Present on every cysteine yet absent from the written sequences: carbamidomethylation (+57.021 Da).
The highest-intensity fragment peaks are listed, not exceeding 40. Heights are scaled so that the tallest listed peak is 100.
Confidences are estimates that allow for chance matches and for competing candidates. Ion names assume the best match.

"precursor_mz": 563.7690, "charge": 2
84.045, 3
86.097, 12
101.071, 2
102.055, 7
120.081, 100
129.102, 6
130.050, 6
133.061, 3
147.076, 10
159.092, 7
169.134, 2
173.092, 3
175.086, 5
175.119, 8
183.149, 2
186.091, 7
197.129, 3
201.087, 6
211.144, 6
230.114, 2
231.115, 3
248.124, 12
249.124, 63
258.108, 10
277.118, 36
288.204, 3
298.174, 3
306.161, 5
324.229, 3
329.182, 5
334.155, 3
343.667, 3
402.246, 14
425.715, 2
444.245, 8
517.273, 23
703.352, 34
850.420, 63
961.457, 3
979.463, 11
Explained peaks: 175.12 y1, 288.20 y2, 402.25 y3, 517.27 y4, 703.35 y5, 850.42 y6, 425.72 y6^2, 979.46 y7, 277.12 b2, 343.67 y5-17^2, 961.46 y7-18, 249.12 a2, 306.16 int FW-28, 334.16 int FW, 84.05 imm(E-18), 86.10 imm(L/I), 102.06 imm(E), 120.08 imm(F), 159.09 imm(W)
Top hit: FEFWDNLR
ID confidence: 99%
Also possible: none
Modified residues: none
Formula: C54H71N13O14
Monoisotopic mass: 1125.5243 Da
Share of listed intensity explained: 79%
Neutral mass: 1125.523 Da
Residues whose order the peaks leave open: none

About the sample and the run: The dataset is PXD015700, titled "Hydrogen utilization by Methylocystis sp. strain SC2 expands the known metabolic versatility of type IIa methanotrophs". Origin (species): Methylocystis hydrogenophila. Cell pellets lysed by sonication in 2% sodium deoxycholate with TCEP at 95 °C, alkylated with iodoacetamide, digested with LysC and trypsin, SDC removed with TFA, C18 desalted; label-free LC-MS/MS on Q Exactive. Experimental condition: strain: SC2; material: cells. Protease: trypsin. Run on Q Exactive.